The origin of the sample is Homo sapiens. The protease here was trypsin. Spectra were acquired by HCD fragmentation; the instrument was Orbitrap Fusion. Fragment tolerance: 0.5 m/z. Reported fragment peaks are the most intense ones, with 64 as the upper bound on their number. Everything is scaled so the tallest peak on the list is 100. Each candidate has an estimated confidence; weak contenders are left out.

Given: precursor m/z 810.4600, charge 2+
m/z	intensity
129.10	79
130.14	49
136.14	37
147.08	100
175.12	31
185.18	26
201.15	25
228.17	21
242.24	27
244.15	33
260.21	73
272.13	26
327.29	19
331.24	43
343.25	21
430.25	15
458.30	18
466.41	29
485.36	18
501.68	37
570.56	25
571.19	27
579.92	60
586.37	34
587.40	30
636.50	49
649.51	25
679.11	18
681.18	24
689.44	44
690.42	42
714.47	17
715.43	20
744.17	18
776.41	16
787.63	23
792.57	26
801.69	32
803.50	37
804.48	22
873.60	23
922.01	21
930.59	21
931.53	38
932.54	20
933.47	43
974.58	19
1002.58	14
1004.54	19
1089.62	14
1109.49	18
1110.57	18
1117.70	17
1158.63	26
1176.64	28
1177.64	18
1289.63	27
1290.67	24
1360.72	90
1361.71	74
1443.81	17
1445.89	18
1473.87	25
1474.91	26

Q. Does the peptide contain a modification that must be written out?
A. The answer is no.

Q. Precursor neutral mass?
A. 1618.905 Da [(m/z − 1.00728) × 2].

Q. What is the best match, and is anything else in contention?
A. ARDTFVLQASSLAIK (prob. 99%)

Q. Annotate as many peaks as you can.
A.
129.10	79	y1-18
130.14	49	unassigned
136.14	37	unassigned
147.08	100	y1
175.12	31	unassigned
185.18	26	unassigned
201.15	25	unassigned
228.17	21	b2
242.24	27	y2-18
244.15	33	unassigned
260.21	73	y2
272.13	26	unassigned
327.29	19	unassigned
331.24	43	y3
343.25	21	b3
430.25	15	unassigned
458.30	18	unassigned
466.41	29	unassigned
485.36	18	unassigned
501.68	37	unassigned
570.56	25	unassigned
571.19	27	unassigned
579.92	60	unassigned
586.37	34	unassigned
587.40	30	unassigned
636.50	49	unassigned
649.51	25	unassigned
679.11	18	unassigned
681.18	24	unassigned
689.44	44	y7
690.42	42	unassigned
714.47	17	unassigned
715.43	20	unassigned
744.17	18	unassigned
776.41	16	unassigned
787.63	23	unassigned
792.57	26	unassigned
801.69	32	parent-18^2
803.50	37	b7
804.48	22	b7+i
873.60	23	unassigned
922.01	21	unassigned
930.59	21	y9
931.53	38	b8
932.54	20	b8+i
933.47	43	unassigned
974.58	19	a9
1002.58	14	b9
1004.54	19	unassigned
1089.62	14	b10
1109.49	18	unassigned
1110.57	18	unassigned
1117.70	17	unassigned
1158.63	26	b11-18
1176.64	28	b11 or y11
1177.64	18	unassigned
1289.63	27	b12
1290.67	24	b12+i
1360.72	90	b13
1361.71	74	b13+i
1443.81	17	unassigned
1445.89	18	unassigned
1473.87	25	b14
1474.91	26	b14+i

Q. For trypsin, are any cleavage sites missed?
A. Count: 1. Location: after R2.